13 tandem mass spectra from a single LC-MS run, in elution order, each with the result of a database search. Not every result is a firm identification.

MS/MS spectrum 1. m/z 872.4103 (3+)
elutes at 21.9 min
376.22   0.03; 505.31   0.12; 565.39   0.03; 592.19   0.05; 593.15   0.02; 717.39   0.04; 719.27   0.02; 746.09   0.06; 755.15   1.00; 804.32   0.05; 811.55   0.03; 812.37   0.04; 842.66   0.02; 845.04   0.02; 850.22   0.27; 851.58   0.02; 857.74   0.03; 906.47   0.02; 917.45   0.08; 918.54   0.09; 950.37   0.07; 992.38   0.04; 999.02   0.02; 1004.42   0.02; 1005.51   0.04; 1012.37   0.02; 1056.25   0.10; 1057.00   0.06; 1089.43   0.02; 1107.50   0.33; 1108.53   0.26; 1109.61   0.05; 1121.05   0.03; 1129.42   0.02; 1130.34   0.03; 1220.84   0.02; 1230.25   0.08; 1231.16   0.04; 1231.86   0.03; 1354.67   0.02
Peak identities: y1 +K[TMT6plex] at 376.22; y2 +E at 505.31; y4 +PD at 717.39; y5 +S at 804.32; y6 +L at 917.45; y12++ at 755.15; y13++ +D at 812.37; y19++ at 1129.42; b4 at 719.27; b7 +SGE at 992.38; b8 +D at 1107.50; b14++ at 850.22; b18++ at 1056.25; b8-H2O at 1089.43
Assignment: [TMT6plex]-ETC[Carbamidomethyl]VSGEDPTQGADLSPDEK[TMT6plex] with a sodium ion in place of a proton (+21.982 Da) (unlocalised)
Estimated confidence: high, 90%

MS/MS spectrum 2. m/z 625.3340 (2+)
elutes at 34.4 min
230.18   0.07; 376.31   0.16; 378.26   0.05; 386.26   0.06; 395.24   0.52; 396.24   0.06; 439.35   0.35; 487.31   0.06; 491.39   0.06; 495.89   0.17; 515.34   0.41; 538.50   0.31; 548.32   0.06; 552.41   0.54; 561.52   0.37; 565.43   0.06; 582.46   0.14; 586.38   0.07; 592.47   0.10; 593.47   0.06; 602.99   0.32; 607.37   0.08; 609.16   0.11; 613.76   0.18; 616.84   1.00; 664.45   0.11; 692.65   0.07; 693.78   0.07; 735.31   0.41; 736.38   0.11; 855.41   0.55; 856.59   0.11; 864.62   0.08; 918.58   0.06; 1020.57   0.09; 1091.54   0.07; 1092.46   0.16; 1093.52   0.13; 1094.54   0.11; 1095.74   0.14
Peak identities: -
Assignment: none found

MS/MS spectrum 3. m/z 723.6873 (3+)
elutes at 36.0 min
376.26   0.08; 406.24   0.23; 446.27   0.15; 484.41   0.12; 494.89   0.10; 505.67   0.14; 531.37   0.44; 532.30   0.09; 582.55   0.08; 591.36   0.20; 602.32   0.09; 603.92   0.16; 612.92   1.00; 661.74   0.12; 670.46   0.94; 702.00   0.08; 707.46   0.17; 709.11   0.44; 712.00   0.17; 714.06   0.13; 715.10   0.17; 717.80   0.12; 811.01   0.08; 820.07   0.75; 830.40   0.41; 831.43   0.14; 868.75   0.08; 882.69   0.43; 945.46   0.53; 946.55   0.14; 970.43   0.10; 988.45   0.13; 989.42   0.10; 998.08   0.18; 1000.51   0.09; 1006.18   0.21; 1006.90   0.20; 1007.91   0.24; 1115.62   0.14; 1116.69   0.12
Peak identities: -
Assignment: unknown

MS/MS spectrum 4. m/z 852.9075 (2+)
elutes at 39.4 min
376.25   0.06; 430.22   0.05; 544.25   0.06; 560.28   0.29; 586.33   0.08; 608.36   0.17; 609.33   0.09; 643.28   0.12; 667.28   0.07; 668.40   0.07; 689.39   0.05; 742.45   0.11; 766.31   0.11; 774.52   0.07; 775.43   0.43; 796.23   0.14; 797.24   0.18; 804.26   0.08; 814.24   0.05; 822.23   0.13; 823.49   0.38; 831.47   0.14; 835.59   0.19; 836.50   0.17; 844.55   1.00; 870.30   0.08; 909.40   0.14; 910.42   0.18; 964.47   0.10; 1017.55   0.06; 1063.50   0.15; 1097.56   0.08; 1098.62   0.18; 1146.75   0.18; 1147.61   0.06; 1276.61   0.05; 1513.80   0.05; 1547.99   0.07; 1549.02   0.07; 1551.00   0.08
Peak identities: y5 at 667.28; y6 +E at 796.23; y9++ +GE[Cation:Na]D at 560.28; b4 at 586.33; b5 +G at 643.28; b7 +E[Cation:Na]D at 909.40; a6 at 766.31
Assignment: [TMT6plex]-AIGDGEDEMLFTR + a sodium ion in place of a proton (+21.982 Da) (site open)
Estimated confidence: very low, 35%

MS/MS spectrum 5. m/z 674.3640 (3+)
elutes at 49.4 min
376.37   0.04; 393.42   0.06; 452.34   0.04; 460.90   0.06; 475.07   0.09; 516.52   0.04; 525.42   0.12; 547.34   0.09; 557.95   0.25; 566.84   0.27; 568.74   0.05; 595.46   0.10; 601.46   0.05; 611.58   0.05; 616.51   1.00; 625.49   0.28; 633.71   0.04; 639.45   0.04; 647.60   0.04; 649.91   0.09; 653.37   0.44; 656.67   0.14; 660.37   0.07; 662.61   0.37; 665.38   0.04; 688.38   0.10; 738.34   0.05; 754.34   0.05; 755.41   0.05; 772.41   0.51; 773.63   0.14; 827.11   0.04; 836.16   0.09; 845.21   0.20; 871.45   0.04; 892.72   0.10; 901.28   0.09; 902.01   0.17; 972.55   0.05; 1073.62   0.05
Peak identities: y7 at 772.41; y8 +V at 871.45; y9 +T at 972.55; y10 +T at 1073.62; b5 at 688.38; b8++ +PYT at 525.42; b10++ +TV at 625.49; b14++ at 845.21; y6-H2O at 653.37; y7-H2O at 754.34; y7-NH3 at 755.41; b9-H2O++ at 566.84; b10-H2O++ at 616.51; b14-H2O++ at 836.16; b15-H2O++ at 892.72; a5 at 660.37
Assignment: [TMT6plex]-LSGSNPYTTVTPQIINS
Estimated confidence: high, 90%
PTMs: a TMT 6/10/11-plex tag on the N-terminus; Mass error: +1.1 ppm; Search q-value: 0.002

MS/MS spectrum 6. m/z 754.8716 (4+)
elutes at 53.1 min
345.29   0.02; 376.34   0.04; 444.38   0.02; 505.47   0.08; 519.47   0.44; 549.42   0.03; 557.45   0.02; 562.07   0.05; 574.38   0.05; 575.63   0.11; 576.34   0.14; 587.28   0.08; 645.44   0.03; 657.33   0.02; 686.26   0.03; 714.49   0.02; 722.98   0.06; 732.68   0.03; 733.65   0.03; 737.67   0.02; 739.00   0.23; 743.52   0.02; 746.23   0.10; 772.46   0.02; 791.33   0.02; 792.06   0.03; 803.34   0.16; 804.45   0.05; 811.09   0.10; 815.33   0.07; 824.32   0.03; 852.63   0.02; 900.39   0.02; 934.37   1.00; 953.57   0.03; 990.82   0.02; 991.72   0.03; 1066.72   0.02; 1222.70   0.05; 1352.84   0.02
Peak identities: y1 +K[TMT6plex] at 376.34; y3 +PT at 574.38; y4 +A at 645.44; y8++ at 549.42; y15++ at 934.37; y16++ +I at 990.82; y18+++ +PH at 739.00; y20+++ +SE at 811.09; b3 +[TMT6plex]-IED at 587.28; b5 +SE at 803.34; b6 +P at 900.39; b7++ +H at 519.47; b8++ +I at 575.63; b11++ +PLI at 737.67; b13++ +DD at 852.63; y3-NH3 at 557.45; a2 at 444.38; b5 13C at 804.45
Assignment: [TMT6plex]-IEDSEPHIPLIDDTDAEDDAPTK[TMT6plex], carrying a sodium ion in place of a proton (+21.982 Da) at an undetermined site
Estimated confidence: high, 90%

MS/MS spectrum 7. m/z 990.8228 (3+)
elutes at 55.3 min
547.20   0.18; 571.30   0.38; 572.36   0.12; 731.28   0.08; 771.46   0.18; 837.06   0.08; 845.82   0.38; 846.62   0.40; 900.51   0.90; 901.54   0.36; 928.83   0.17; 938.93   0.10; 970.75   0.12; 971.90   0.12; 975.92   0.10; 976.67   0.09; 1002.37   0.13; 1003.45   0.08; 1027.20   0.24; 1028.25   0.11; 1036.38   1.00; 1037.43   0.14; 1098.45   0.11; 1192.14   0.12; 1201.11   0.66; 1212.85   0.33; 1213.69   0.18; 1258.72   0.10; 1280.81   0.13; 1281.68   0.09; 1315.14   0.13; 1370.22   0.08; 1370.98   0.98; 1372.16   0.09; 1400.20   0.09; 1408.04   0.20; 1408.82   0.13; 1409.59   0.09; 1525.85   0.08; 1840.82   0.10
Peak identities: -
Assignment: no confident match

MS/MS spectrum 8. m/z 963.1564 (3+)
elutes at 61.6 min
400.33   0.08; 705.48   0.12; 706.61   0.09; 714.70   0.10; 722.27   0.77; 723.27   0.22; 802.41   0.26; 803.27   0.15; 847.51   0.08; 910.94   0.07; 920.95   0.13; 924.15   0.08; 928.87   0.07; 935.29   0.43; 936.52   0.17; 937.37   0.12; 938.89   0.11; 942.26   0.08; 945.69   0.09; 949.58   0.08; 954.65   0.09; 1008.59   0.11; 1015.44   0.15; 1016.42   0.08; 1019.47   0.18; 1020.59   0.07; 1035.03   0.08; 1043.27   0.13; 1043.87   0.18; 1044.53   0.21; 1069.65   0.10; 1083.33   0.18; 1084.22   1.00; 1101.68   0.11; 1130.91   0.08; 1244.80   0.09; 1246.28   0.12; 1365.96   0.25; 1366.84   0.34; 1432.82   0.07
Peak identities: y6 at 722.27; y9 +APE at 1019.47; y20++ at 1043.87; b5 at 802.41; b8 +AAA at 1015.44; b16++ at 935.29; b19++ +APE at 1083.33; y23++ or b22++ at 1244.80; y6 13C at 723.27; b5 13C at 803.27; b8 13C at 1016.42; y9 13C at 1020.59
Assignment: [TMT6plex]-GLTWDAAAPPGPAPWEAPEPPQPQR with a sodium ion in place of a proton (+21.982 Da) (unlocalised)
Estimated confidence: low, 40%

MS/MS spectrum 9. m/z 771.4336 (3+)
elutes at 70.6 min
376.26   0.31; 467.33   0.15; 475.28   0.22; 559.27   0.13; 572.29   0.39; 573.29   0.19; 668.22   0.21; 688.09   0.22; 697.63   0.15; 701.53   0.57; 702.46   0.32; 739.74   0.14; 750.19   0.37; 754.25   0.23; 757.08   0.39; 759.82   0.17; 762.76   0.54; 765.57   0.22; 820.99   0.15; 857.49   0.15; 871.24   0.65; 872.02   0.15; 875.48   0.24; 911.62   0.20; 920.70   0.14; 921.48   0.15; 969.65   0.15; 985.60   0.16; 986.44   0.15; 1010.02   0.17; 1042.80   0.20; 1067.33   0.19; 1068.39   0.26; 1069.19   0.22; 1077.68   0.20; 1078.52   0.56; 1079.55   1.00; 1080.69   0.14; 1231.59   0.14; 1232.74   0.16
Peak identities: y1 +K[TMT6plex] at 376.26; y2 +V at 475.28; y3 +P at 572.29; y6 +PLE at 911.62; y13++ at 820.99; y15++ +SL at 921.48; y16++ +E at 985.60; b3 +[TMT6plex]-LES at 559.27; b12++ at 750.19; b14++ +LE at 871.24; y10-H2O++ at 697.63; b10-H2O at 1232.74; y4 or b11++ at 701.53; prec-H2O+++ at 765.57; y3 13C at 573.29
Assignment: [TMT6plex]-LESLSAATTFEPLEPVK[TMT6plex] plus a sodium ion in place of a proton (+21.982 Da), site not determined
Estimated confidence: high, 90%

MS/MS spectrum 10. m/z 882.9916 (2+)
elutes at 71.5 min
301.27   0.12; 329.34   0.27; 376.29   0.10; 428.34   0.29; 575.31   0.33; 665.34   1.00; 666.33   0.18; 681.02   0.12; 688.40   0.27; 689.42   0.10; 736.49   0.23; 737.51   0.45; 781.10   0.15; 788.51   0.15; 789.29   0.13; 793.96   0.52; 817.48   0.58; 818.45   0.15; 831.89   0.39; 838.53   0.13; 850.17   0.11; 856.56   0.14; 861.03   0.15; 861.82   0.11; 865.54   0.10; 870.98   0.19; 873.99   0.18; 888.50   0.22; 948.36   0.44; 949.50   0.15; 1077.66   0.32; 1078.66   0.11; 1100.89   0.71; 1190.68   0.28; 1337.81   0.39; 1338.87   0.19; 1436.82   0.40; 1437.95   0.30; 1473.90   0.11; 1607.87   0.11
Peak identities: y5 at 665.34; y8 +APD at 948.36; y9 +E at 1077.66; y10 +I at 1190.68; y11 +F at 1337.81; y12 +V at 1436.82; b1 +[TMT6plex]-V at 329.34; b2 +V at 428.34; b3 +F at 575.31; b4 +I at 688.40; b5 +E at 817.48; b6 +A at 888.50; b8 +PD at 1100.89; a1 at 301.27; prec-H2O++ at 873.99; y5 13C at 666.33; b4 13C at 689.42; b5 13C at 818.45; y8 13C at 949.50; y9 13C at 1078.66; y11 13C at 1338.87; y12 13C at 1437.95
Assignment: [TMT6plex]-VVFIEAPDFETLR
Estimated confidence: very high, 99%
PTMs: a TMT 6/10/11-plex tag on the N-terminus; Mass error: +1.5 ppm; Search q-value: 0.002

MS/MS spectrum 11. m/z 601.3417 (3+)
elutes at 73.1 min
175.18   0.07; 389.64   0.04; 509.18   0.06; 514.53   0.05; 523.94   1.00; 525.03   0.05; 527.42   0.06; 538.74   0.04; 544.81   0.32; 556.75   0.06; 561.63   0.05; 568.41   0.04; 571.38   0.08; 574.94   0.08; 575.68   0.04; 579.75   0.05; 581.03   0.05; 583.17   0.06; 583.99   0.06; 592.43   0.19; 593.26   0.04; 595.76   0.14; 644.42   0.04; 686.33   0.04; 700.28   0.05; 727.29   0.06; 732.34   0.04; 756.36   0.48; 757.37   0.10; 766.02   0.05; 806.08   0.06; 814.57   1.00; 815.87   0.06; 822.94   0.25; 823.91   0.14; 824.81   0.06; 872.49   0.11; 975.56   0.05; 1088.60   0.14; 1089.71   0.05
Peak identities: y1 +R at 175.18; y8 at 975.56; y9++ +A at 523.94; y12++ +LPD at 686.33; b5 at 756.36; b13++ at 814.57; y6-NH3 at 732.34; prec-H2O+++ at 595.76; b5 13C at 757.37
Assignment: [TMT6plex]-NSLPDALLPNLLDR with a sodium ion in place of a proton (+21.982 Da) (unlocalised)
Estimated confidence: low, 45%
Alternative assignments: [TMT6plex]-EEGVLRVGPVSHHR picked at isotope +1, very low, 5%
More than one sequence is compatible with the scan.

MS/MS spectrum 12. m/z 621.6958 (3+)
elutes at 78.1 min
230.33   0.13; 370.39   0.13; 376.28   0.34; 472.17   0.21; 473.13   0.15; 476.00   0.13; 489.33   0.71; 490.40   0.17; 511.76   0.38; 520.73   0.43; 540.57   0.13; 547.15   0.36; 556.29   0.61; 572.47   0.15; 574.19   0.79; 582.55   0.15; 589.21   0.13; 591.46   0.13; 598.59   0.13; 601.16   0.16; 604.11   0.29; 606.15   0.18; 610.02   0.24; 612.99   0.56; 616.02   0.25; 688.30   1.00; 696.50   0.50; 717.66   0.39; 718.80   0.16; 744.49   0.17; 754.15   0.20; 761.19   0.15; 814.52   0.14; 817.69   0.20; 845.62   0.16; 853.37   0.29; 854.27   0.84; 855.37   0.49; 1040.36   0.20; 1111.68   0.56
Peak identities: y1 +K[TMT6plex] at 376.28; y2 +L at 489.33; y4++ +LD[Cation:Na] at 370.39; y5 +D at 854.27; y8++ +IVP at 582.55; y10++ +PM at 696.50; y11++ +E at 761.19; b2 +[TMT6plex]-LE at 472.17; b10++ at 688.30; b11++ +L at 744.49; prec-H2O+++ at 616.02; y2 13C at 490.40; y5 13C at 855.37
Assignment: [TMT6plex]-LEPMIVPDLDLK[TMT6plex] with a sodium ion in place of a proton (+21.982 Da) (unlocalised)
Estimated confidence: moderate, 80%

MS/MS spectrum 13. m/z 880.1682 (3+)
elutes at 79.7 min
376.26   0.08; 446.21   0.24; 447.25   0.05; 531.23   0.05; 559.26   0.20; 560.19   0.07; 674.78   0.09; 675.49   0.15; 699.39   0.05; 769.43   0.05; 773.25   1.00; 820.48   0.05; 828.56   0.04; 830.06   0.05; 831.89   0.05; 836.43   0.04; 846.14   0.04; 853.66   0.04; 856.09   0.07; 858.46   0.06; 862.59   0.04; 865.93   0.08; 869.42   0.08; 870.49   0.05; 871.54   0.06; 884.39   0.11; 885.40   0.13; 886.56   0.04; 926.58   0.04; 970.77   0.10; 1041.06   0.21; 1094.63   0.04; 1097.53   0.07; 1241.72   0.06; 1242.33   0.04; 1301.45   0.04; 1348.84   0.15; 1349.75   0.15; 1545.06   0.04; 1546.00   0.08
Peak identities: y1 +K[TMT6plex] at 376.26; y4 +PLL at 699.39; y10 at 1348.84; y10++ at 674.78; y12++ +PV at 773.25; y17++ at 1041.06; b2 +[TMT6plex]-SE at 446.21; b3 +L at 559.26; b5 +PL at 769.43; b6 +D at 884.39; b8 +PL at 1094.63; b14++ at 885.40; b16++ +GN at 970.77; y13-H2O++ at 820.48; y15-H2O++ at 926.58; a3 at 531.23; b2 13C at 447.25; b3 13C at 560.19; y10 13C at 1349.75
Assignment: [TMT6plex]-SELPLDPLPVPTEEGNPLLK[TMT6plex] plus a sodium ion in place of a proton (+21.982 Da), site not determined
Estimated confidence: low, 40%

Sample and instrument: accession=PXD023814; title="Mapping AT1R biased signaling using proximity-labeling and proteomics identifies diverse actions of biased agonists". In terms of species, the sample is from Homo sapiens. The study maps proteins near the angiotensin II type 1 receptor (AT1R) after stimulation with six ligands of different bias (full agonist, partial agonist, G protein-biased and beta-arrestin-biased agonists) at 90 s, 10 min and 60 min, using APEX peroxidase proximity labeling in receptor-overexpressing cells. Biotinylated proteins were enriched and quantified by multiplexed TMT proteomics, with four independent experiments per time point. Recorded for this sample: material: cells (streptavidin-enriched proximity-labeled proteins); genotype: doxycycline-inducible AT1R-APEX overexpression; extract: biotin-streptavidin enrichment; method: TMT multiplexed labeling, Orbitrap. Proteolytic enzyme: trypsin. Spectra were acquired by CID fragmentation. Expect fragment mass errors of up to 0.5 m/z.